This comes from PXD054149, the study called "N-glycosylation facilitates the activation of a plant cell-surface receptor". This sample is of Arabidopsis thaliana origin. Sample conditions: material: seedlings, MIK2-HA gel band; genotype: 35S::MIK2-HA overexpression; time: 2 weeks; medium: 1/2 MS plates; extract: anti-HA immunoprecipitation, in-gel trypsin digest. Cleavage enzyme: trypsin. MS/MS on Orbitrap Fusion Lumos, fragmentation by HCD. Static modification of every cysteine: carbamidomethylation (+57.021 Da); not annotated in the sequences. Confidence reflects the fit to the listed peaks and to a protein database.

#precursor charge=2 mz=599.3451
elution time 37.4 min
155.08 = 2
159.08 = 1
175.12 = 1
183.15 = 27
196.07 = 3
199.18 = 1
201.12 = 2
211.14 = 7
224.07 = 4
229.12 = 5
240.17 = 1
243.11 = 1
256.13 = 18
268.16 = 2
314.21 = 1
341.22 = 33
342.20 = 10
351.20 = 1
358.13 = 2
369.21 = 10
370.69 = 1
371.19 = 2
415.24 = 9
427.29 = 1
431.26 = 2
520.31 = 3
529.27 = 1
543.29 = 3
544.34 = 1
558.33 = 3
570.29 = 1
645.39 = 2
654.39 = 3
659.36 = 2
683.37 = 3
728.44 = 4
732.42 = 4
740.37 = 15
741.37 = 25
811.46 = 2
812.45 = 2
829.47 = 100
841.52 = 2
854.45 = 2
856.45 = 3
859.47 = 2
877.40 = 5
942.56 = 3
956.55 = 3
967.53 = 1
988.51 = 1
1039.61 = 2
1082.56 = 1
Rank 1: TGPIPSTLGNIK [confident, 99%]
Elemental formula: C53H92N14O17; Share of listed intensity explained: 66%; Cleavages seen: 7 of 11; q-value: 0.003; Precursor neutral mass: 1196.676 Da; Specificity: one end was not made by the enzyme; Order taken from the database: T1-G2, G9-K12
Fragment assignments: 431.26 y4, 544.34 y5, 645.39 y6, 732.42 y7, 829.47 y8, 415.24 y8++, 942.56 y9, 1039.61 y10, 520.31 y10++, 159.08 b2, 256.13 b3, 369.21 b4, 811.46 y8-H2O, 812.45 y8-NH3, 351.20 b4-H2O, 341.22 a4, 155.08 internal GP, 183.15 internal PI-CO, 211.14 internal PI, 268.16 internal GPI, 570.29 internal PSTLGN